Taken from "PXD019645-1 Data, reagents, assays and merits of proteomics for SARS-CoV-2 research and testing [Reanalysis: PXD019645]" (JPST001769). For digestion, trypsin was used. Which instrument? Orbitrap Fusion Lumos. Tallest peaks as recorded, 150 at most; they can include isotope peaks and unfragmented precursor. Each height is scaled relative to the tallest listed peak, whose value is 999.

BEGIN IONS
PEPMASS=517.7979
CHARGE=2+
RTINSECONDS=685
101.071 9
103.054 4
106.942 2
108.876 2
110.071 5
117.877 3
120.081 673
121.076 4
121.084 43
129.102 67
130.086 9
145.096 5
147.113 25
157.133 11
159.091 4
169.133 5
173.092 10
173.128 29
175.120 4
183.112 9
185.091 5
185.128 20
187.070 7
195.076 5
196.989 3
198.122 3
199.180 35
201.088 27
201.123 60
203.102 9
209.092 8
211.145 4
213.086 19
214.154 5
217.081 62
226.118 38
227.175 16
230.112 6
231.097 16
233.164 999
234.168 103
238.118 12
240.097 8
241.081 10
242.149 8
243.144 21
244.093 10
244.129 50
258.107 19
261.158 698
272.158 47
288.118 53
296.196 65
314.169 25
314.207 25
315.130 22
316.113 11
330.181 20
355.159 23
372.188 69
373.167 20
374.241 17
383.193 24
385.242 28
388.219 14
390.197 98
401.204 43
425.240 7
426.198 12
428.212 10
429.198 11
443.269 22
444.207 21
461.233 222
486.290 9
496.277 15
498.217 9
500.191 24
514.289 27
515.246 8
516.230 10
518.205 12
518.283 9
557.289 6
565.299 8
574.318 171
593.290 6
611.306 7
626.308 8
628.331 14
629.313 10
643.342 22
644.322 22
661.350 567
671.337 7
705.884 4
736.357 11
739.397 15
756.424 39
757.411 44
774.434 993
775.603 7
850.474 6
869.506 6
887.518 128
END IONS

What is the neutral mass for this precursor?
Mass (neutral) 1033.581 Da, computed as (m/z − 1.00728) × 2.

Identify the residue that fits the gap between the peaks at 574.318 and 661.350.
The spacing of 87.032 matches serine (S), whose residue mass is 87.032.

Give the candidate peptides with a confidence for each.
FLLSLAENK
ID confidence: near certain

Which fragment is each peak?
147.113: y1 | 390.197: y3 | 461.233: y4 | 574.318: y5 | 661.350: y6 | 887.518: y8 | 261.158: b2 | 374.241: b3 | 774.434: b7 | 129.102: y1-H2O | 130.086: y1-NH3 | 243.144: y2-H2O | 244.129: y2-NH3 | 372.188: y3-H2O | 373.167: y3-NH3 | 444.207: y4-NH3 | 557.289: y5-NH3 | 643.342: y6-H2O | 644.322: y6-NH3 | 757.411: y7-NH3 | 869.506: y8-H2O | 443.269: b4-H2O | 756.424: b7-H2O | 233.164: a2 | 157.133: int LA-CO | 173.092: int AE-CO | 173.128: int LS-CO | 183.112: int LS-H2O | 185.128: int LA | 199.180: int LL-CO | 201.088: int AE | 201.123: int LS | 227.175: int LL | 244.093: int EN | 272.158: int SLA | 296.196: int LLS-H2O | 314.169: int LAE | 314.207: int LLS | 315.130: int AEN | 385.242: int LSLA | 401.204: int SLAE | 428.212: int LAEN | 120.081: imm. F | 121.084: imm. F isotope | 234.168: a2 isotope